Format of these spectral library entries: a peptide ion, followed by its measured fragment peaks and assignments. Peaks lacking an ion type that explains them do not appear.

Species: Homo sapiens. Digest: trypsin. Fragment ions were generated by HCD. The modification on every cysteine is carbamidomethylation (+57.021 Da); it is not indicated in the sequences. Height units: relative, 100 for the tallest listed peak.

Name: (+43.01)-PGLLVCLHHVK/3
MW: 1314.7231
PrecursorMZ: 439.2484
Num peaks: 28
110.072 16 imm H
113.071 100 a1
129.102 18 y1-H2O
130.087 13 y1-NH3
133.043 8 imm C(cam)
141.066 46 b1
143.118 15 internal GL-CO
147.113 32 y1
171.113 14 internal GL
185.165 29 internal LV-CO
198.087 57 b2
199.180 9 internal LL-CO
213.159 9 internal LV
227.176 8 internal LL
246.181 9 y2
283.176 13 a3
284.197 20 internal GLL
311.171 11 b3
383.239 16 y3
397.210 24 y6++
446.745 41 y7++
503.286 59 y8++
520.299 18 y4
559.833 12 y9++
588.341 44 y10++
633.382 15 y5
793.416 44 y6
892.481 20 y7
Match confidence: 0.99